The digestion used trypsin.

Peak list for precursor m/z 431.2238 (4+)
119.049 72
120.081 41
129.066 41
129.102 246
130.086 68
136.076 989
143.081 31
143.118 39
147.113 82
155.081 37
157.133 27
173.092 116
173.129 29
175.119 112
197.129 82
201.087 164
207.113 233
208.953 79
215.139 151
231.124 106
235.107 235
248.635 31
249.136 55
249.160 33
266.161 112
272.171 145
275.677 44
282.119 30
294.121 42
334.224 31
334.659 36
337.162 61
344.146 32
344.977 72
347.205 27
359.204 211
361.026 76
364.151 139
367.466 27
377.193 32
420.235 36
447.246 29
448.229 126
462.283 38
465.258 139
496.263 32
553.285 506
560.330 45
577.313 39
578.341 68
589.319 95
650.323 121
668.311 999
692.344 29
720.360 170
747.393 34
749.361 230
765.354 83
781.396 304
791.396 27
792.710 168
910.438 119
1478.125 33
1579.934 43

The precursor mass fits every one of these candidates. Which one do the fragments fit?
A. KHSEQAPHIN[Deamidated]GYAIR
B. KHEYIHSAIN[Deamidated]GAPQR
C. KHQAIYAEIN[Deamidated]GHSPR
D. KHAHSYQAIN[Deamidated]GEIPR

Answer C: KHQAIYAEIN[Deamidated]GHSPR. Matched b and y ions per candidate: 2 for A, 3 for B, 13 for C and 3 for D.

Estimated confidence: 99%
Peak labels: 175.119 y1; 272.171 y2; 359.204 y3; 496.263 y4; 248.635 y4(2+); 553.285 y5; 668.311 y6; 334.659 y6(2+); 781.396 y7; 910.438 y8; 266.161 b2; 465.258 b4; 578.341 b5; 249.136 b2-17; 377.193 b3-17; 447.246 b4-18; 448.229 b4-17; 560.330 b5-18; 173.092 internal AE-28; 201.087 internal AE; 207.113 internal YA-28; 235.107 internal YA; 282.119 internal GHS; 337.162 internal HQA; 364.151 internal YAE; 136.076 imm Y